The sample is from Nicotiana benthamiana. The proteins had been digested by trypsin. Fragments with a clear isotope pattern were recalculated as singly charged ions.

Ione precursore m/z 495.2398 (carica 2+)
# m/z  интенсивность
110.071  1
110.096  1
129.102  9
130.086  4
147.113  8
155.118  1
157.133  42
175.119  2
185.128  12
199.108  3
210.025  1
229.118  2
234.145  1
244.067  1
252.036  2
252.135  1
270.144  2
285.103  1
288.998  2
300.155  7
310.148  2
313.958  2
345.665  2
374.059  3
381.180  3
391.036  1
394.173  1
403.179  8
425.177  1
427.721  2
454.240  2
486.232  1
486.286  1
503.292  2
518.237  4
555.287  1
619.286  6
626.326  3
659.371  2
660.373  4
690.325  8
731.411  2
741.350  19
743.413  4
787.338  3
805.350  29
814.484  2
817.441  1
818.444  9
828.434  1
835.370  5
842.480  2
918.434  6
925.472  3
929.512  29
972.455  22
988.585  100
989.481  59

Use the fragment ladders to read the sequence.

From precursor m/z 495.2398 and charge 2+, the neutral mass comes to 988.465 Da.

From the C-terminus, the y series, with water plus one proton (19.018) as its origin:
y1 147.113: +128.095 = K
y2 234.145: +87.032 = S
y3 381.180: +147.035 = M(+15.99)
y4 518.237: +137.057 = H
y5 619.286: +101.049 = T
y6 690.325: +71.039 = A
y7 805.350: +115.025 = D
y8 918.434: +113.084 = L/I
Mass difference, last y ion to MH+: 71.04 = A

b-ion ladder, read starting at the N-terminus, from a single proton (1.007):
b2 185.128: +184.121 = perhaps A + L/I (order unknown)
b3 300.155: +115.027 = D

Assigned peptide ALDATHM[Oxidation]SK, theoretical mass 988.465 Da. The ladders do not distinguish L from I.

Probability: 0.99
Identified fragments: {"y1": 147.113, "y2": 234.145, "y3": 381.180, "y4": 518.237, "y5": 619.286, "y5++": 310.148, "y6": 690.325, "y6++": 345.665, "y7": 805.350, "y7++": 403.179, "y8": 918.434, "b2": 185.128, "b3": 300.155, "y1-H2O": 129.102, "y1-NH3": 130.086, "y4-CH4SO": 454.240, "y5-CH4SO": 555.287, "y6-CH4SO": 626.326, "y7-CH4SO": 741.350, "y7-H2O": 787.338, "y7-H2O++": 394.173, "a2": 157.133, "prec-H2O++": 486.232, "int. DATH": 425.177, "imm. H": 110.071}